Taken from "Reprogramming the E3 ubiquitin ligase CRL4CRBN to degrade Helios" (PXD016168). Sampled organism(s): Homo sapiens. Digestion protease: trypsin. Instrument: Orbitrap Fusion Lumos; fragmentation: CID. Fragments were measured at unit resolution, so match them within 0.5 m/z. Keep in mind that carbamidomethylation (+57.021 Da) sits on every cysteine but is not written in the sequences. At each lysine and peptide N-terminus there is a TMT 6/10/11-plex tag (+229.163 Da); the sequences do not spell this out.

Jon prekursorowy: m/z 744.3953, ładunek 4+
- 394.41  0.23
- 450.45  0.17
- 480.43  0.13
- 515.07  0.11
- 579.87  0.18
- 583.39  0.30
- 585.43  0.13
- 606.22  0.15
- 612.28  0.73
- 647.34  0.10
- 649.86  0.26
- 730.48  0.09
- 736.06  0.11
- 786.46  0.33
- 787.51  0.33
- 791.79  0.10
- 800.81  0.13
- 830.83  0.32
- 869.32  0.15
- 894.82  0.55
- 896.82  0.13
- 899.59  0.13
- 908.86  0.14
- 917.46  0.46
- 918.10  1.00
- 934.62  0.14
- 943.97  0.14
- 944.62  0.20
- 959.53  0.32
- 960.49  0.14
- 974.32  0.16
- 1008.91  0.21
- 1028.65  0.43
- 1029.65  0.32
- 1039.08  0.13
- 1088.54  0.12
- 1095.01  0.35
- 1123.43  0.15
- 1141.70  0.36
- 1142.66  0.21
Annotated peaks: y7^2+ at 394.41, b6^2+ at 450.45, y9^2+ at 480.43, y16^3+ at 579.87, y5 at 583.39, b3 at 585.43, y17^3+ at 612.28, y6 at 730.48, b5 at 786.46, y7 at 787.51, y15^2+ at 800.81, b13^2+ at 830.83, y16^2+ at 869.32, b14^2+ at 894.82, b23^3+ at 896.82, b6 at 899.59, y17^2+ at 917.46, b15^2+ at 943.97, y9 at 959.53, y9 isotope at 960.49, y18^2+ at 974.32, b16^2+ at 1008.91, b7 at 1028.65, b7 isotope at 1029.65, y10 at 1088.54, y20^2+ or b18^2+ at 1095.01, b19^2+ at 1123.43, b8 at 1141.70, b8 isotope at 1142.66
Ranking: {"LELSNLEIPHQGVQVEGDGFSHAIR": "confident"}
Mods: only the fixed ones
Chemical formula: C128[13C]4H209N36[15N]O41
Calculated monoisotopic mass: 2973.5511 Da
Cleavages seen: 15 of 24
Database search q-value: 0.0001
Protein's organism: Homo sapiens
Measured neutral mass: 2973.552 Da
Order not shown by the fragments: L1-L3, S4-N5, Q11-V13, G17-D18, S21-A23, I24-R25